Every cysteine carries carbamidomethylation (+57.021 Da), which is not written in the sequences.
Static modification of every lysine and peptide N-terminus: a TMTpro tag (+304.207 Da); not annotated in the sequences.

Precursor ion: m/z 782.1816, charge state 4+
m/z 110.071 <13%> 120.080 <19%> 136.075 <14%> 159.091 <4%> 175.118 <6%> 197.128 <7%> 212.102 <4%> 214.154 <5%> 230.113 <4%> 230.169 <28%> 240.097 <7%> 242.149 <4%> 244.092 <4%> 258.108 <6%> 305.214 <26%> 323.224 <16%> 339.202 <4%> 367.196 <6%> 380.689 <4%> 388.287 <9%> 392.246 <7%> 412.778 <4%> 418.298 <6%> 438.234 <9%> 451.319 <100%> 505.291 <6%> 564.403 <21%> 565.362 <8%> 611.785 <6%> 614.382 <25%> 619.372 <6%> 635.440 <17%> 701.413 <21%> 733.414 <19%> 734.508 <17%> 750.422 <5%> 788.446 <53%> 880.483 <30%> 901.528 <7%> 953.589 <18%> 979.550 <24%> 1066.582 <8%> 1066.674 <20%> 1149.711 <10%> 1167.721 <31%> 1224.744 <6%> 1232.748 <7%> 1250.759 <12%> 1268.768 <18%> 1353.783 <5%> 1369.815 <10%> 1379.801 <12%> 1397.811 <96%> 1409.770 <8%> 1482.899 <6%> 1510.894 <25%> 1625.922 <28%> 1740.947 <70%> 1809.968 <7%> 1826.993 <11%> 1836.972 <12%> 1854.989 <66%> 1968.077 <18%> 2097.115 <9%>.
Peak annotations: 451.32 y1 | 1397.81 b7 | 1740.95 b10 | 1854.99 b11 | 788.45 y4 | 1167.72 b5 | 1625.92 b9 | 305.21 cleaved tag | 614.38 y2 | 1510.89 b8 | 701.41 y3 | 1066.67 b4 | 1968.08 b12 | 953.59 b3 | 1268.77 b6 | 136.08 immonium Y | 1836.97 b11-H2O | 1250.76 b6-H2O | 1379.80 b7-H2O | 1826.99 a11 | 1149.71 b5-H2O | 1369.82 a7 | 2097.12 b13 | 392.25 b1 | 901.53 y5 | 240.10 int EQ-H2O | 258.11 int EQ | 1482.90 a8 | 214.15 int QI-CO | 230.11 int EQ-CO | 242.15 int QI | 412.78 b2++
Proposed peptides: {"SKELTTEIDN[Deamidated]NIEQISSYK": "50%", "SKELTTEIDNN[Deamidated]IEQISSYK": "50%"}
These differ only in where the modification sits.
Protein: Keratin, type I cytoskeletal 10 (KRT10, P13645); Species: Homo sapiens

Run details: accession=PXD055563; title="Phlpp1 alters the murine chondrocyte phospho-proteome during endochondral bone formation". The material is from Mus musculus. Experimental condition: material: chondrocytes; extract: total protein (unenriched); fraction: 12. Digestion of the proteins employed trypsin. For these measurements the instrument was Orbitrap Fusion Lumos.